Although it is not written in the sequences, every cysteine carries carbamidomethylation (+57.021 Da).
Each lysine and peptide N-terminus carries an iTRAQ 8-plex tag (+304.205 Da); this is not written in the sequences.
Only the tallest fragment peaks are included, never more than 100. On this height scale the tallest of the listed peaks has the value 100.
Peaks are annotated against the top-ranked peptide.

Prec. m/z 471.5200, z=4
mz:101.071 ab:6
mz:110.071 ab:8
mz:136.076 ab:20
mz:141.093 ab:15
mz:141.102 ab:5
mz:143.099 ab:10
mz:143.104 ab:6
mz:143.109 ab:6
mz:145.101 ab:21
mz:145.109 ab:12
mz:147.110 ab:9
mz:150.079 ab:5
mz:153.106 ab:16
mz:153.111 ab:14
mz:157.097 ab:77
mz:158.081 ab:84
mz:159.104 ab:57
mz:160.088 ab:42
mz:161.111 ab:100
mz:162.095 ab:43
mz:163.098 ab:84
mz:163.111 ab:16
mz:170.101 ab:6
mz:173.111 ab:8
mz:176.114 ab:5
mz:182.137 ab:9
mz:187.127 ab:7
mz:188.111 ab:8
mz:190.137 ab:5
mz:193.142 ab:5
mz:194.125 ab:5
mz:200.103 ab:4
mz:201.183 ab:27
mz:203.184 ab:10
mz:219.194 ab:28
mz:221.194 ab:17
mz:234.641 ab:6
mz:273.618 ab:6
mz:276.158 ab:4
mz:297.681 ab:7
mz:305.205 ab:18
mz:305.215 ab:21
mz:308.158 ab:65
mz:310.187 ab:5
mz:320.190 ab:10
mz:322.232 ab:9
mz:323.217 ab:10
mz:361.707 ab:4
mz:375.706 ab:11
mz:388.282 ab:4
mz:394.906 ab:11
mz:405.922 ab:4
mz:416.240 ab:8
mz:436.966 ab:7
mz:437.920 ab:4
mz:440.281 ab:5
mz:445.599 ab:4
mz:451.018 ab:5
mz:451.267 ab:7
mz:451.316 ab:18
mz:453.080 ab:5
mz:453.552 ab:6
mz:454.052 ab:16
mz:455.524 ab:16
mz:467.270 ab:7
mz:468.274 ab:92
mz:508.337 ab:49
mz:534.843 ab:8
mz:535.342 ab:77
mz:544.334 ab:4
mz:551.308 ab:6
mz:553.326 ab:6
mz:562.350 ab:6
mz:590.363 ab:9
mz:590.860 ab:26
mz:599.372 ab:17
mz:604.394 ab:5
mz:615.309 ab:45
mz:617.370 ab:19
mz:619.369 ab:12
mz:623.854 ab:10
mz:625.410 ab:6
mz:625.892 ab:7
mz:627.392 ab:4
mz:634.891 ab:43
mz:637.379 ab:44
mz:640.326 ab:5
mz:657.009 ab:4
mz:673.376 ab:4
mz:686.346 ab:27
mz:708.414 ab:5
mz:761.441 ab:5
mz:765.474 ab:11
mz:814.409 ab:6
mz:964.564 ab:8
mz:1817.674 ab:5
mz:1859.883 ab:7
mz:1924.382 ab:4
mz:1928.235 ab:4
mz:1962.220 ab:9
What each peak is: [(101.071, "immonium Q"), (136.076, "immonium Y"), (305.215, "tag ion"), (310.187, "y(3)-H2O++"), (440.281, "a(1)+"), (451.316, "y(1)+"), (455.524, "precursor-CH4SO++++"), (467.270, "precursor-NH3++++"), (468.274, "b(1)+"), (508.337, "y(2)+"), (535.342, "y(4)++"), (551.308, "b(2)-CH4SO+"), (590.363, "y(5)-H2O++"), (590.860, "y(5)-NH3++"), (599.372, "y(5)++"), (615.309, "b(2)+"), (619.369, "y(3)-H2O+"), (623.854, "b(5)++"), (634.891, "y(6)++"), (637.379, "y(3)+"), (686.346, "b(3)+"), (708.414, "y(7)++"), (761.441, "internal AQKE"), (814.409, "b(4)+")]
Peptide matches:
- YM(ox)AQKEGK (0.99)
Modified residues: oxidation on M2
Calculated mass: 1882.0750 Da
Mass error: -12.8 ppm
Backbone bonds with an ion: 7 of 7
Precursor neutral mass: 1882.051 Da

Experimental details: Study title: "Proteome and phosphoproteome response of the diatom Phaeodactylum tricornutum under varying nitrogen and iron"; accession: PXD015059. Taxonomy: Phaeodactylum tricornutum. Conditions of this sample: material: cells; fraction: fraction 1. Source instrument: LTQ Orbitrap Velos.